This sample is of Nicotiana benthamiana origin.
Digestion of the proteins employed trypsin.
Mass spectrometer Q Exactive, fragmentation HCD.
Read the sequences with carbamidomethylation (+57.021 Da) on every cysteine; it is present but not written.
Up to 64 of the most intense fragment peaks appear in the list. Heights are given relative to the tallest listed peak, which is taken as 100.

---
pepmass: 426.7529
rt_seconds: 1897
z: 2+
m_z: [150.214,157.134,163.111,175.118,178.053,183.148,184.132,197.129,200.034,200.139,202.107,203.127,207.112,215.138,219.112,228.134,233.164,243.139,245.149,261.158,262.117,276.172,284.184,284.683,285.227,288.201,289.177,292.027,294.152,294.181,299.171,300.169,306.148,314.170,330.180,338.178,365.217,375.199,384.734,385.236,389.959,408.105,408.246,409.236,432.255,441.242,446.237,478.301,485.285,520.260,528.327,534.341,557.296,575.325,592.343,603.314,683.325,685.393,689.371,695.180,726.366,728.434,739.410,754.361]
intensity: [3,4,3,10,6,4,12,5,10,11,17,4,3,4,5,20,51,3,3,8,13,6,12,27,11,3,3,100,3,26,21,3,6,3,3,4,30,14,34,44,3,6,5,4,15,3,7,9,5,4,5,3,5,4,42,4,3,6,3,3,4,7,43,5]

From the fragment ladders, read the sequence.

The precursor's neutral mass is 851.491 Da, given m/z 426.7529 and charge 2+.

Beginning at water plus a proton (19.018), read the y ions from the C-terminus:
y2 294.181: +275.163 = perhaps F + K (order unknown)
y3 365.217: +71.036 = A
y4 478.301: +113.084 = L/I
y5 592.343: +114.042 = N
y6 739.410: +147.067 = F
Delta mass, final y ion to intact peptide (MH+): 113.09 = L/I

b ions read from the N-terminal end; the starting point is a proton (1.007):
b2 261.158: +260.151 = perhaps F + L/I (order unknown)
b3 375.199: +114.041 = N

These singly charged ions give only part of the sequence: LFNLA<275.163>. Mass does not tell L from I, so L stands for either.

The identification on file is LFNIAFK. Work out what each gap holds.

Gap 275.163 -> FK (275.163)
Peptide mass: 851.491 Da (calculated).

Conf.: 99%
Labelled peaks: a2 = 233.164; b2 = 261.158; y2-H2O = 276.172; y2 = 294.181; internal NIA = 299.171; y3 = 365.217; b3 = 375.199; internal FNIA = 446.237; y4 = 478.301; y5 = 592.343; y6 = 739.410